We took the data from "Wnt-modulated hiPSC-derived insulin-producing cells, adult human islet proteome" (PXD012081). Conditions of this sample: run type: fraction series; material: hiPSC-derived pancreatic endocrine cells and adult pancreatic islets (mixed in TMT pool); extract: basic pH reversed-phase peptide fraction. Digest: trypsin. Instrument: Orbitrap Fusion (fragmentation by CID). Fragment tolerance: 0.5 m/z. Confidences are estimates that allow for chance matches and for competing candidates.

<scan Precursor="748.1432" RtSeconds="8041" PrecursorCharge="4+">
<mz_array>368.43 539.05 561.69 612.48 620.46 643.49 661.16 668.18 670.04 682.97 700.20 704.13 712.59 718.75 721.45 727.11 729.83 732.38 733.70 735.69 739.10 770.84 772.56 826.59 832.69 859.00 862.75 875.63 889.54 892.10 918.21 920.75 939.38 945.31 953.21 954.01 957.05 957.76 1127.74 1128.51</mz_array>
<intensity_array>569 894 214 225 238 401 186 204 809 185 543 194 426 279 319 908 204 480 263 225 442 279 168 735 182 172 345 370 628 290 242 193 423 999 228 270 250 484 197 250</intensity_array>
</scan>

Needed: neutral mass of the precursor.
2988.544 Da = 4 × (m/z − 1.00728).

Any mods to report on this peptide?
Yes, a TMT 6/10/11-plex tag on the N-terminus and a TMT 6/10/11-plex tag on K13.

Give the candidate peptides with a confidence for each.
[+229.1629]-HRPDLLDFDSLSK[+229.1629]DNVFENNR (95%)

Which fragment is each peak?
b(4)(2+) (368.43) | b(7)(2+) (539.05) | b(8)(2+) (612.48) | b(3) (620.46) | b(9)(2+) (670.04) | y(9)(2+) (682.97) | b(14)(3+) (700.20) | y(12)(2+) (826.59) | b(20)(3+) (939.38) | y(14)(2+) (957.76) | y(17)(2+) (1128.51)

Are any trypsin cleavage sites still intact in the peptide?
n = 1; after K13.

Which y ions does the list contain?
y9, y12, y14 and y17.

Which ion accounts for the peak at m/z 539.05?
m/z 539.05 is labelled b(7)(2+), which refers to the first 7 residues (HRPDLLD), charge 2+.

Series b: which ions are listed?
b3, b4, b7, b8, b9, b14 and b20.